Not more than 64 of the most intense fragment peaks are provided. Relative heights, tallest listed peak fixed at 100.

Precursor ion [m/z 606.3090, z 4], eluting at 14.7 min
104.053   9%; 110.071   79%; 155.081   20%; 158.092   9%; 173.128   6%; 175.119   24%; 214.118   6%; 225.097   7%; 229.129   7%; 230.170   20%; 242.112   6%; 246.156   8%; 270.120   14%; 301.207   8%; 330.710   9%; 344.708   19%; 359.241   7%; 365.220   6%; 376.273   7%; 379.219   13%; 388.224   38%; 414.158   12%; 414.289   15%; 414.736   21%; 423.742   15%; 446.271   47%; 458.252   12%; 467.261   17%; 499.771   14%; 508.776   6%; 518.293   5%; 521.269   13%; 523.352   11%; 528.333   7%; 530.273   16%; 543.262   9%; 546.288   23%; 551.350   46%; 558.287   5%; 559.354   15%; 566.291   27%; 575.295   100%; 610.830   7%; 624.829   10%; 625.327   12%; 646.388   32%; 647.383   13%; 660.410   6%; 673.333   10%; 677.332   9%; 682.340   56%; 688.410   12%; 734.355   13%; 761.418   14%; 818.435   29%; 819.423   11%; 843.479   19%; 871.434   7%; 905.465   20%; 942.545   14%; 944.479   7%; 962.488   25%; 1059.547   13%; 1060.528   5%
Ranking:
1. [TMT6plex]-ALHHSASTDVDPGSGDSISLAR | 99%
Modifications: a TMT 6/10/11-plex tag on the N-terminus
Elemental formula: C98[13C]4H165N30[15N]O37
Theoretical neutral mass: 2421.2087 Da
Error: -0.8 ppm
Explained intensity: 80%
Cleavages seen: 20 of 21
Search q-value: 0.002
Identified fragments: b9++ = 575.295; immonium H = 110.071; b11++ = 682.340; y4+ = 446.271; b3+ = 551.350; b5++ = 388.224; y6+ = 646.388; y8+ = 818.435; b9-H2O++ = 566.291; y10+ = 962.488; y1+ = 175.119; b6-H2O++ = 414.736; whole tag = 230.170; y9+ = 905.465; int. PG = 155.081; b4++ = 344.708; b7++ = 467.261; y11++ = 530.273; b6++ = 423.742; b2+ = 414.289; y5+ = 559.354; y7+ = 761.418; b5-H2O++ = 379.219; y11+ = 1059.547; y11-H2O++ = 521.269; int. PGSGD = 414.158; b7-H2O++ = 458.252; b4+ = 688.410; b10++ 13C = 625.327; a3+ = 523.352; b11-H2O++ = 673.333; b10++ = 624.829; y1-NH3+ = 158.092; y2+ = 246.156; b1+ = 301.207; int. HS = 225.097; y10-H2O+ = 944.479; y2-NH3+ = 229.129; y3+ = 359.241; b8-H2O++ = 508.776; a4+ = 660.410; int. PGS = 242.112

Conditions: In terms of species, the sample is from Gallus gallus. The sample: strain: specific-pathogen-free chicken; material: bursa of Fabricius; fraction: 5. Peptides were produced with trypsin as the protease. Fragmentation was carried out by HCD, with Q Exactive Plus as the instrument.